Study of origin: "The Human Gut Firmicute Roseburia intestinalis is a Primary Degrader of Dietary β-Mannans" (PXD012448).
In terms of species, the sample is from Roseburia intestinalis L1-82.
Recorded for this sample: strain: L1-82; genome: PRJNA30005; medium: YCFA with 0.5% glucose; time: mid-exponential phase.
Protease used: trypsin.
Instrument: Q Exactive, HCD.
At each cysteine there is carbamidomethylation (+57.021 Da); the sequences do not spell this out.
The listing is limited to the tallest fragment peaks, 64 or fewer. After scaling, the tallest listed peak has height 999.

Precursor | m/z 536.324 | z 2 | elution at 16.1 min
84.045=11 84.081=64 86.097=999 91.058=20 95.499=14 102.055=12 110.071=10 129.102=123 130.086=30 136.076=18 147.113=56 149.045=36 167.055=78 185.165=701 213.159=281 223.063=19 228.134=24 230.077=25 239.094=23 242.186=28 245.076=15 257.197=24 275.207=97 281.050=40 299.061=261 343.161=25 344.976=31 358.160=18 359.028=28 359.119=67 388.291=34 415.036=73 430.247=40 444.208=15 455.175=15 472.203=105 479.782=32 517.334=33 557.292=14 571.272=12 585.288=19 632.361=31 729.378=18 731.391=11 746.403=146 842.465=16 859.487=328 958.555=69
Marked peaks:
* 84.045 = imm E-H2O
* 84.081 = imm K-NH3
* 86.097 = imm L/I
* 102.055 = imm E
* 129.102 = y_1-H2O
* 130.086 = y_1-NH3
* 147.113 = y_1
* 185.165 = a_2
* 213.159 = b_2
* 228.134 = int IN
* 230.077 = int ND
* 242.186 = int IK
* 245.076 = int DE
* 257.197 = y_2-H2O
* 275.207 = y_2
* 343.161 = int IND
* 358.160 = int DEI
* 359.119 = int NDE
* 388.291 = y_3
* 430.247 = y_7(2+)
* 472.203 = int INDE
* 479.782 = y_8(2+)
* 517.334 = y_4
* 632.361 = y_5
* 729.378 = y_6-NH3
* 746.403 = y_6
* 842.465 = y_7-NH3
* 859.487 = y_7
* 958.555 = y_8
Peptide call: IVINDEIKK - 0.99
Formula: C48H86N12O15; Explained intensity: 82%; Observed mass: 1070.633 Da; Order taken from the database: none